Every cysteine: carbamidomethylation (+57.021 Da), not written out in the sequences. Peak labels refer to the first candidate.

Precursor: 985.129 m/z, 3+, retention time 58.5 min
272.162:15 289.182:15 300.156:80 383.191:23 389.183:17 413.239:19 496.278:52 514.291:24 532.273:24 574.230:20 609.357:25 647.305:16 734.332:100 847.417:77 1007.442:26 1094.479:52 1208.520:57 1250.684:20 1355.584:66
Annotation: 734.332 [y(7)] | 300.156 [b(3)] | 847.417 [y(8)] | 1355.584 [y(12)] | 1208.520 [y(11)] | 1094.479 [y(10)] | 496.278 [b(5)-H2O] | 1007.442 [y(9)] | 609.357 [b(6)-H2O] | 514.291 [b(5)] | 532.273 [y(5)] | 413.239 [b(4)] | 647.305 [y(6)] | 272.162 [a(3)] | 289.182 [y(3)]
Proposed sequence: GELLTIAQAAGMNEAQFNSCLSDENAAK
Estimated probability: 0.90
Modified residues: only the fixed ones | Theoretical neutral mass: 2952.3593 Da | Intensity explained: 89% | Bonds covered: 12 of 27 | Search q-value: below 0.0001 | Order not fixed by the main ion series: G1-L3, I6-Q16, E24-N25, A26-K28

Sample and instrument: The sample under study is from Caulobacter vibrioides. Sample conditions: strain: NA1000 derivative; material: cells; extract: anti-FLAG co-immunoprecipitation after formaldehyde crosslinking. Digestion protease: trypsin. The spectra come from Q Exactive Plus, and fragmentation was by HCD.